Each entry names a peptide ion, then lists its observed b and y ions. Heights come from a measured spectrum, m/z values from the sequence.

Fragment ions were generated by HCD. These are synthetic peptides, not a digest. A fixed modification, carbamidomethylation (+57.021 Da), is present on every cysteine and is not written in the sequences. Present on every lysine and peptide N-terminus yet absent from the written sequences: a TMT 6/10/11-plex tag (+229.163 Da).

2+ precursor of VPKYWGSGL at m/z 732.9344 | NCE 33
329.239:999 "b1"
1136.630:759 "y8"
566.850:240 "b5(2+)"
638.876:180 "b7(2+)"
595.360:160 "b6(2+)"
473.810:140 "b4(2+)"
667.387:120 "b8(2+)"
568.819:90 "y8(2+)"
189.123:20 "y2"
519.256:20 "y5"
783.549:20 "b3"
946.613:20 "b4"
1039.577:20 "y7"
276.155:10 "y3"
333.177:10 "y4"
426.291:10 "b2"
682.320:10 "y6"

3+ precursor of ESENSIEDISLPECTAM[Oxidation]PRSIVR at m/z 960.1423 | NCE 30
1133.516:999 "b8"
873.456:799 "y15(2+)"
175.119:400 "y1"
1352.654:400 "b22(2+)"
359.213:200 "b1"
716.855:200 "y12(2+)"
889.446:200 "b6"
1018.489:200 "b7"
1446.716:200 "b11"

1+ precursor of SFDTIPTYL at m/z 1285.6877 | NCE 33
680.345:999 "b4"
579.298:639 "b3"
793.429:589 "b5"
317.202:70 "b1"
493.266:60 "y4"
464.271:50 "b2"
991.530:50 "b7"
295.165:40 "y2"
890.482:30 "b6"
1154.593:20 "b8"

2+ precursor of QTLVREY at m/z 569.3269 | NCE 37
572.361:999 "b3"
671.429:539 "b4"
459.276:490 "b2"
414.269:430 "b5(2+)"
780.425:360 "y6"
358.229:240 "b1"
182.081:170 "y1"
478.790:150 "b6(2+)"
679.377:110 "y5"
467.225:100 "y3"
566.293:90 "y4"
311.124:30 "y2"

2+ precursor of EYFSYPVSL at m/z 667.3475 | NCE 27
919.440:999 "b5"
219.134:639 "y2"
415.255:450 "y4"
756.377:290 "b4"
1115.561:260 "b7"
132.102:90 "y1"
669.345:70 "b3"
522.276:40 "b2"
578.318:30 "y5"
1016.493:30 "b6"
359.213:20 "b1"

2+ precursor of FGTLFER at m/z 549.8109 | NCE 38
175.119:999 "y1"
648.392:669 "b4"
535.308:440 "b3"
795.460:330 "b5"
924.503:300 "b6"
722.383:240 "y6"
377.239:150 "b1"
434.260:70 "b2"
304.162:50 "y2"
564.314:50 "y4"
451.230:40 "y3"
665.362:30 "y5"

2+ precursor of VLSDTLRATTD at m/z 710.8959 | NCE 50
644.382:999 "b4"
329.239:729 "b1"
442.323:350 "b2"
745.429:310 "b5"
235.092:200 "y2"
529.355:180 "b3"
777.410:170 "y7"
134.045:70 "y1"
858.513:70 "b6"
389.209:50 "y7(2+)"
563.278:50 "y5"
676.362:30 "y6"

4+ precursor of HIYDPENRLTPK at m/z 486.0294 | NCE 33
592.353:999 "y8(2+)"
367.229:559 "b1"
480.313:320 "b2"
379.705:310 "b4(2+)"
649.867:170 "y9(2+)"
479.306:150 "y6(2+)"
473.328:140 "y2"
395.238:130 "y8(3+)"
543.827:80 "y7(2+)"
731.399:80 "y10(2+)"
758.403:60 "b4"
237.168:50 "y2(2+)"
184.118:40 "b1(2+)"
240.660:30 "b2(2+)"
322.192:30 "b3(2+)"
376.276:30 "y1"
574.376:20 "y3"
643.377:20 "b3"
687.460:10 "y4"

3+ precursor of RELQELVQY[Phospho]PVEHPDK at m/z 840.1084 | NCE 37
588.355:999 "y3"
376.276:370 "y1"
613.359:350 "b8(2+)"
734.874:200 "b9(2+)"
443.253:190 "b5(2+)"
499.795:190 "b6(2+)"
363.211:150 "y4(2+)"
549.329:150 "b7(2+)"
1050.578:140 "y7"
525.793:130 "y7(2+)"
491.303:110 "y2"
725.414:110 "y4"
885.499:90 "b5"
1225.710:90 "b8"
1097.652:80 "b7"
854.457:70 "y5"
998.583:70 "b6"
294.681:60 "y3(2+)"
897.455:60 "b12(2+)"
386.271:50 "b1"
965.985:40 "b13(2+)"
1468.740:40 "b9"
427.732:30 "y5(2+)"
515.314:30 "b2"
647.308:30 "y8(2+)"
756.457:30 "b4"
832.934:30 "b11(2+)"
1793.904:30 "b12"
378.732:20 "b4(2+)"
783.400:20 "b10(2+)"
628.398:10 "b3"
1664.861:10 "b11"

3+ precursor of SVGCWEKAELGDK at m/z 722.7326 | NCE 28
376.276:999 "y1"
753.395:999 "b9(2+)"
895.961:999 "b12(2+)"
609.877:666 "y7(2+)"
548.324:333 "y3"
653.355:333 "b7(2+)"
661.408:333 "y4"
688.873:333 "b8(2+)"
809.937:333 "b10(2+)"
875.964:333 "y11(2+)"

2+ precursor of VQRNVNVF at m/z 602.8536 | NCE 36
470.780:999 "b6(2+)"
520.314:240 "b7(2+)"
457.297:200 "b2"
940.553:200 "b6"
364.224:170 "b4(2+)"
876.469:160 "y7"
329.239:120 "b1"
166.086:100 "y1"
413.758:100 "b5(2+)"
265.155:70 "y2"
748.410:50 "y6"
826.510:50 "b5"
613.398:30 "b3"
727.441:30 "b4"
1039.621:20 "b7"

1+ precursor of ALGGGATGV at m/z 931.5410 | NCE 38
301.207:999 "b1"
585.356:430 "b5"
414.291:400 "b2"
656.393:310 "b6"
471.313:300 "b3"
528.334:230 "b4"
757.441:140 "b7"
814.462:100 "b8"
276.155:50 "y3"

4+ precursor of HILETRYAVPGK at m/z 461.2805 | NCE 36
433.297:999 "y2"
530.350:809 "y3"
607.348:779 "b8(2+)"
367.229:589 "b1"
265.679:529 "y3(2+)"
490.298:360 "b6(2+)"
376.276:320 "y1"
571.830:310 "b7(2+)"
480.313:270 "b2"
625.359:200 "y9(2+)"
656.882:160 "b9(2+)"
560.837:140 "y8(2+)"
681.901:130 "y10(2+)"
327.201:90 "b6(3+)"
722.440:90 "b4"
381.556:80 "b7(3+)"
405.235:80 "b8(3+)"
184.118:40 "b1(2+)"
1213.689:30 "b8"
240.660:20 "b2(2+)"
297.202:20 "b3(2+)"
361.724:20 "b4(2+)"
374.227:20 "y8(3+)"
629.418:20 "y4"
863.519:20 "y6"
510.314:10 "y7(2+)"
823.488:10 "b5"

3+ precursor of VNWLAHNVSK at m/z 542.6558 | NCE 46
443.282:999 "b2"
629.361:899 "b3"
463.308:599 "y2"
742.445:500 "b4"
813.478:360 "y5"
329.239:340 "b1"
676.419:270 "y4"
376.276:260 "y1"
562.376:250 "y3"
532.796:20 "b7(2+)"
884.515:20 "y6"
475.774:10 "b6(2+)"